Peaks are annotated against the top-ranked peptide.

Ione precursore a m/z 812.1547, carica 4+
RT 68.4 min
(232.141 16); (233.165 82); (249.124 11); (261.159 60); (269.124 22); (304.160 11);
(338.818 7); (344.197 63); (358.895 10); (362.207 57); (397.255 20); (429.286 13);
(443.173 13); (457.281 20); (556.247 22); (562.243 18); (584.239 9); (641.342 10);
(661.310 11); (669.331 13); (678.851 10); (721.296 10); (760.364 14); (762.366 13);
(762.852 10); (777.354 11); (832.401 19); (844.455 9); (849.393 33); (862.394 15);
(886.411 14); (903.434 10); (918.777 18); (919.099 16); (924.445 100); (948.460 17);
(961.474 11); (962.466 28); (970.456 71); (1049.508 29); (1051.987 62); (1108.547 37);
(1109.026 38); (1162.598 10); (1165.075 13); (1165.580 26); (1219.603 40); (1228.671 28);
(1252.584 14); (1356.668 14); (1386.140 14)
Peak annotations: a2 = 233.165; FT internal = 249.124; b2 = 261.159; PGN internal = 269.124; y2 = 304.160; b3-H2O = 344.197; b3 = 362.207; PGNC(+71.04) internal = 443.173; b4-H2O = 457.281; y4 = 562.243; y5 = 661.310; y12++ = 678.851; y13++ = 760.364; y6 = 762.366; y7 = 849.393; y15++ = 886.411; y24+++ = 924.445; y8 = 948.460; y17++ = 970.456; y9 = 1049.508; y18++ = 1051.987; y19++ = 1108.547; y10 = 1162.598; y20++ = 1165.075; y20++ isotope = 1165.580; y11 = 1219.603; y12 = 1356.668; y24++ = 1386.140
Assignment: IFTLPGNC(+71.04)LIYPAHDYHGLTVSTVEEER (firm)
Elemental formula: C146H221N37O45S
Bond coverage: 19 of 27
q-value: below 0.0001
Protein match: Persulfide dioxygenase ETHE1, mitochondrial (ETHE1, Q3T094)
Location: 182-209
Species: Bos taurus
Observed mass: 3244.590 Da
Order taken from the database: I1-F2, P5-C8, P12-A13, H14-D15, E27-R28

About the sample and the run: The sample analysed here came from Bos taurus. Experimental condition: strain: German Holstein; material: kidney cortex and medulla; medium: total mixed ration, 15% crude protein. The protease used was trypsin. The instrument used was Q Exactive HF.